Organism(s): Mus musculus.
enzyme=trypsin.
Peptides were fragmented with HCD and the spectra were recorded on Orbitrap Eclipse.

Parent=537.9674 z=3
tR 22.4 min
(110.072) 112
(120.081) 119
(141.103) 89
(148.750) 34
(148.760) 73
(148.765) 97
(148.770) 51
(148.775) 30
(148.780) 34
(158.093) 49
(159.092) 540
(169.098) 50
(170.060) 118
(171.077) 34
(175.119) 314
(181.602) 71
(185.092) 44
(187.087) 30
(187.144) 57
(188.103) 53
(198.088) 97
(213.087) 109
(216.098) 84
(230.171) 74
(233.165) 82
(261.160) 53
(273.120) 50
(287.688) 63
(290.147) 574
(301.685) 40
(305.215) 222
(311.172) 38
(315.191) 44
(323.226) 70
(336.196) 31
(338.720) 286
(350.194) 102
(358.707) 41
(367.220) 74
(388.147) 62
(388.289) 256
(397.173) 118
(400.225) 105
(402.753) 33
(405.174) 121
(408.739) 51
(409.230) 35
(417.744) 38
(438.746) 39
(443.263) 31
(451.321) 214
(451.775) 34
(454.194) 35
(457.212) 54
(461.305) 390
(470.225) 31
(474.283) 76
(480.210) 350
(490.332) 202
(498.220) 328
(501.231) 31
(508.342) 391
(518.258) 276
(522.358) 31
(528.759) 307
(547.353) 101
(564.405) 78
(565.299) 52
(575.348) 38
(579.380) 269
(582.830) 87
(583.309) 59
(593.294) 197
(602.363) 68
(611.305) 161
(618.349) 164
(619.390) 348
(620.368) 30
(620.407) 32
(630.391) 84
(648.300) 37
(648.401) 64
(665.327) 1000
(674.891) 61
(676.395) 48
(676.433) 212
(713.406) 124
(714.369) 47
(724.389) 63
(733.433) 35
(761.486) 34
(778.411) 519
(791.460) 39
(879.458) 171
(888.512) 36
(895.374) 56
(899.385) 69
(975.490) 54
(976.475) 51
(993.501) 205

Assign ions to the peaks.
{"immonium F": 120.08, "y(1)-NH3": 158.09, "immonium W": 159.09, "y(1)": 175.12, "internal NT-CO": 188.10, "internal NT-H2O": 198.09, "internal NT": 216.10, "internal LF-CO": 233.17, "internal LF": 261.16, "y(2)-NH3": 273.12, "y(2)": 290.15, "b(2)-NH3^2": 301.69, "whole tag": 305.22, "b(3)-NH3^2": 358.71, "b(3)^2": 367.22, "y(3)-NH3": 388.15, "y(3)": 405.17, "b(4)-H2O^2": 408.74, "b(4)-NH3^2": 409.23, "b(4)^2": 417.74, "b(5)^2": 474.28, "y(4)-NH3": 501.23, "y(4)": 518.26, "internal K(+304.21)N": 547.35, "b(2)-NH3": 602.36, "b(2)": 619.39, "internal K(+304.21)NT-H2O": 630.39, "y(5)-NH3": 648.30, "internal K(+304.21)NT": 648.40, "y(5)": 665.33, "y(9)^2": 713.41, "b(3)": 733.43, "internal K(+304.21)NTL": 761.49, "y(6)": 778.41, "y(7)": 879.46, "y(8)-H2O": 975.49, "y(8)-NH3": 976.48, "y(8)": 993.50}

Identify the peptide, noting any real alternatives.
WK(+304.21)NTLFIDDR
Match confidence: very high

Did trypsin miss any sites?
1 missed, following K2.